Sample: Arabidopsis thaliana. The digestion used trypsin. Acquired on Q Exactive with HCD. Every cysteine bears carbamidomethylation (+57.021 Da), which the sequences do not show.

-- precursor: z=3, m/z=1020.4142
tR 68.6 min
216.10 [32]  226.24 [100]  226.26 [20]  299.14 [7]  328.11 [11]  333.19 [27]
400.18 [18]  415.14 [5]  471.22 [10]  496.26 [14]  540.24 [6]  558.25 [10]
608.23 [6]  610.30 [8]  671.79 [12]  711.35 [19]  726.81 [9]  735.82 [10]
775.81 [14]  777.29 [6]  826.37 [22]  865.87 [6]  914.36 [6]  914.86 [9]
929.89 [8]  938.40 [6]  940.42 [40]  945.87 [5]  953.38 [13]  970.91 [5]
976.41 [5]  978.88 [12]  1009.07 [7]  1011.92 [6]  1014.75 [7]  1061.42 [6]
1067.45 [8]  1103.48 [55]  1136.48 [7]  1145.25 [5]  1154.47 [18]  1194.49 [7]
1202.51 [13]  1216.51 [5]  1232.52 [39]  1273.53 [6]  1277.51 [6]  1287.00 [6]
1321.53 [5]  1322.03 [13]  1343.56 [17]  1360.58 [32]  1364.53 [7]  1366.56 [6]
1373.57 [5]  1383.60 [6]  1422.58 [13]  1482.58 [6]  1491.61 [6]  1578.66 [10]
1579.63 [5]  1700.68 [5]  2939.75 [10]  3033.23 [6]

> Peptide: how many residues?
26 residues in total.

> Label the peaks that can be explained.
y2+ +WK 333.19; y3+ +Y 496.26; y4+ +N 610.30; y5+ +T 711.35; y6+ +D 826.37; y7+ +N 940.42; y8+ +Y 1103.48; y9+ +E 1232.52; y10+ +Q 1360.58; y11+ +M 1491.61; y12+ +S 1578.66; y15++ +PDD 953.38; y17++ +ES 1061.42; y20++ +PGK 1202.51; y22++ +AS(+79.97) 1321.53; y24++ +TT 1422.58; b2+ +NT 216.10; b9+ 938.40; b10+ +E 1067.45; b11+ +S 1154.47; b13+ +PD 1366.56; b17++ 914.36; b18++ +E 978.88; y10-NH3+ 1343.56; y10-H2O++ 671.79; y21-NH3++ 1277.51; y24-H3PO4++ 1373.57; b3-H2O+ 299.14; b4-H2O+ 400.18; b5-H2O+ 471.22; b6-H3PO4+ 558.25; b11-H2O+ 1136.48; b14-H3PO4+ 1383.60; b15-H3PO4++ 735.82; b15-H2O++ 775.81; b18-H3PO4++ 929.89; parent-NH3+++ 1014.75; internal PDD 328.11; internal SPDD 415.14; b17++ iso1 914.86; y22++ iso1 1322.03

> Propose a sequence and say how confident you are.
NTTTAS(+79.97)PGKESPDDSMQEYNDTNYWK, probability 95%

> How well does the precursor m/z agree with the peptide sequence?
That is an error of +1.1 ppm, since the calculated m/z is 1020.4131.

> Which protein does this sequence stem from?
SIT4 phosphatase-associated family protein (At3g45190, F4J5I0), residues 755 to 780; the same sequence is also encoded elsewhere (other genes: 3).

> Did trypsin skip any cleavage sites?
The enzyme failed to cut after K9, giving a count of 1.